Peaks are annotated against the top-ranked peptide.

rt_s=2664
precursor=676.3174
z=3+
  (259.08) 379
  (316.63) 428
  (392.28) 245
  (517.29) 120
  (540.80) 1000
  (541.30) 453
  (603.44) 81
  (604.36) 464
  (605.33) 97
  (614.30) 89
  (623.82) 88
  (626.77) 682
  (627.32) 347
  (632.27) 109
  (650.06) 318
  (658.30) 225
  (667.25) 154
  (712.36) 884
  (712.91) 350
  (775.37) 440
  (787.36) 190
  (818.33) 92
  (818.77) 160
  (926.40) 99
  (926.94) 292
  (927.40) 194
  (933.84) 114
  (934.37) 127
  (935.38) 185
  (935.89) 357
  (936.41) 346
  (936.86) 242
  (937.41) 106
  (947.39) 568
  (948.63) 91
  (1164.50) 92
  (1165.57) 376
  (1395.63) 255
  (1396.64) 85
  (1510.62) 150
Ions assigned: 259.08 [y4++], 316.63 [y5++], 392.28 [b1], 517.29 [y4], 540.80 [y9++], 603.44 [b9-H2O++], 604.36 [b3], 605.33 [b3 isotope], 614.30 [y5-H2O], 626.77 [y11++], 632.27 [y5], 712.36 [y13++], 775.37 [b5], 787.36 [y7-NH3], 818.77 [y15++], 926.94 [b15++], 947.39 [b7], 1395.63 [b11], 1396.64 [b11 isotope], 1510.62 [b12]
Top candidate: [TMTpro]-SPN[Deamidated]GNGDYLGDDGRER
Estimated confidence: toss-up
Alternative assignments: [TMTpro]-SPNGN[Deamidated]GDYLGDDGRER (long shot)
Measured neutral mass: 2025.930 Da

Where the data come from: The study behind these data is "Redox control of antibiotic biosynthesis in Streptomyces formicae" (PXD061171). Sampled organism(s): Streptomyces formicae. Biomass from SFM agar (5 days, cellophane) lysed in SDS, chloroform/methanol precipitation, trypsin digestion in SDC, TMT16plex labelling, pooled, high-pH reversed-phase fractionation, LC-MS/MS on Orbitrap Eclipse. Protease for the digest: trypsin. The mass spectrometer used was Orbitrap Eclipse, with CID as the fragmentation method. The fragment scans are low resolution (about ±0.5 m/z).